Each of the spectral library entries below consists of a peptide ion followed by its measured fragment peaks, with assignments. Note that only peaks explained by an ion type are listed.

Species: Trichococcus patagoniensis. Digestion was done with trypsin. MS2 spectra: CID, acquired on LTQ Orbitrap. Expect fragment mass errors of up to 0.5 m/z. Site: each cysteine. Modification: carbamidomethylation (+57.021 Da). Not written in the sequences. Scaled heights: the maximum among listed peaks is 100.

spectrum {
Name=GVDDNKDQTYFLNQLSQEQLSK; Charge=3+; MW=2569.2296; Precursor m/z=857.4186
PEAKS
475.11|8.7 = y4
568.74|4.5 = b10++
587.74|8.8 = y10++
604.17|14.6 = y5
642.31|9.9 = b11++
699.08|10.2 = b12++
732.35|15.7 = y6
799.63|9.3 = y13++ or y20-H2O+++
801.26|7.0 = y7-H2O
819.48|65.3 = y7
820.35|25.0 = y7 isotope
867.60|28.7 = b15-H2O++
876.33|39.1 = b15++
920.13|9.9 = b16++
932.39|24.4 = y8
973.36|7.8 = b9
984.08|31.7 = b17++
1048.46|36.4 = b18++
1060.48|8.4 = y9
1103.36|13.6 = b19-H2O++
1112.34|20.7 = b19++
1136.38|21.6 = b10
1137.39|5.6 = b10 isotope
1169.02|100.0 = b20++
1174.35|15.2 = y10
1175.33|8.3 = y10 isotope
1283.33|7.0 = b11
1396.48|10.3 = b12
}
Match confidence: 0.99

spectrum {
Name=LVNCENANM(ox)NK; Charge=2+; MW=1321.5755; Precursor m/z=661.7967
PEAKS
261.23|4.5 = y2
326.96|11.5 = b3
408.18|11.2 = y3
522.27|26.9 = y4
555.64|100.0 = y9++
588.24|4.2 = a5
593.25|13.6 = y5
652.71|22.2 = prec-H2O++
707.32|34.1 = y6
801.21|15.7 = b7
836.23|32.1 = y7
996.25|32.5 = y8
1045.28|3.8 = b9-NH3
1062.38|5.7 = b9
1110.22|56.7 = y9
1176.27|7.0 = b10
}
Match confidence: 0.99

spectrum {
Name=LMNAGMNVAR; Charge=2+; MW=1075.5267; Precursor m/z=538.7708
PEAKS
217.07|12.6 = a2
246.09|9.0 = y2
345.21|6.6 = y3
402.20|7.0 = a4
441.25|41.7 = y4-H2O
459.23|12.4 = y4
487.18|7.3 = b5
529.95|34.3 = prec-H2O++
590.33|12.1 = y5
647.39|46.6 = y6
718.54|16.9 = y7
832.47|100.0 = y8
}
Match confidence: 0.99